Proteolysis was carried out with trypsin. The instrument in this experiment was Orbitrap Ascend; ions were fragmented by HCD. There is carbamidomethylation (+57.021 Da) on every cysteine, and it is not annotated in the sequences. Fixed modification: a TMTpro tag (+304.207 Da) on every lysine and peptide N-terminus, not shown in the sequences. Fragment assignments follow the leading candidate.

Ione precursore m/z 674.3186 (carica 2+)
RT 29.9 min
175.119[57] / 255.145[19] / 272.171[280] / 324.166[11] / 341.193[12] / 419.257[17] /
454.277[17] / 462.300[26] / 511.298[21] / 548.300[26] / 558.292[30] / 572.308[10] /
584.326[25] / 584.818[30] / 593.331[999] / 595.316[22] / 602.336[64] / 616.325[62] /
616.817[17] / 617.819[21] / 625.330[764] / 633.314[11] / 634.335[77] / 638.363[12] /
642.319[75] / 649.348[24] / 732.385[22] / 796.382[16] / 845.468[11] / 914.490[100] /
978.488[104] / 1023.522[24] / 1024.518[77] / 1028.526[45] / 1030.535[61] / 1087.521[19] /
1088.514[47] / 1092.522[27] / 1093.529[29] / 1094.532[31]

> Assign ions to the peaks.
175.119 -> y1, 272.171 -> y2, 419.257 -> b1, 548.300 -> b2, 649.348 -> b3, 796.382 -> b4, 255.145 -> y2-17, 341.193 -> y3-98, 454.277 -> y4-98, 732.385 -> b4-64, 845.468 -> b5-64, 978.488 -> b6-98, 625.330 -> precursor-98^2, 642.319 -> precursor-64^2

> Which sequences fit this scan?
NETM[+15.9949]LS[+79.9663]PR, 0.99

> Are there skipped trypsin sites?
Missed sites: 0.

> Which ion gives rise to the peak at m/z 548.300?
m/z 548.300 represents b2, namely the first 2 residues (NE), charge 1+.